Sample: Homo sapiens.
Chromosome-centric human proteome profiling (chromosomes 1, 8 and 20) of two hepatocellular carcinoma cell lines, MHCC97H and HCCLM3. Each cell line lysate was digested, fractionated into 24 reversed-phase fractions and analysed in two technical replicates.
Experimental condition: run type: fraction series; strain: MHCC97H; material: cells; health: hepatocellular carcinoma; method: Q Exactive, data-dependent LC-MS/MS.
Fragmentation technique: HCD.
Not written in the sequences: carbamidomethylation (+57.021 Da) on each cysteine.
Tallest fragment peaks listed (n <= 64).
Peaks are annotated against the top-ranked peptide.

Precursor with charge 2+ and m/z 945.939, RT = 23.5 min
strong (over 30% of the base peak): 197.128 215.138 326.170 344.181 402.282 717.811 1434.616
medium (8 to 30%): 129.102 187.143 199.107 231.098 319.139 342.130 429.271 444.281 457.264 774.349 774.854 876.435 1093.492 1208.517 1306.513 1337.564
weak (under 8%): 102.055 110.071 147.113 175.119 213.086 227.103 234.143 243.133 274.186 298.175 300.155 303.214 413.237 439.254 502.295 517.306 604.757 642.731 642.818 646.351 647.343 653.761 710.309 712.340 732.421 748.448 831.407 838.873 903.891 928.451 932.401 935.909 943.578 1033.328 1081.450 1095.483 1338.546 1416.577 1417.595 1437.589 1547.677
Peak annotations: y_1 at 147.113, y_2 at 303.214, y_3 at 402.282, y_4 at 517.306, y_5 at 646.351, y_7 at 876.435, y_9 at 1093.492, y_10 at 1208.517, y_10^2 at 604.757, y_11 at 1337.564, y_12 at 1434.616, y_12^2 at 717.811, y_13^2 at 774.349, y_14^2 at 838.873, b_2 at 215.138, b_3 at 344.181, b_4 at 457.264, y_1-H2O at 129.102, y_12-NH3 at 1417.595, b_2-H2O at 197.128, b_3-H2O at 326.170, b_4-H2O at 439.254, a_2 at 187.143, a_4 at 429.271, internal PE-CO at 199.107, internal TE-H2O at 213.086, internal PE at 227.103, internal TE at 231.098, internal EL at 243.133, internal PED at 342.130, immonium E at 102.055, y_13^2 isotope at 774.854
Leading candidate: ITELPEDGCTEEDVRK
Certainty: 99%
Other possibilities: none
Modifications: only the fixed ones | Formula: C77H127N21O32S | Protein: Zinc finger protein 638 (ZNF638, Q14966) | Measured neutral mass: 1889.863 Da | Order not fixed by the main ion series: I1-T2, G8-C9, T10-E11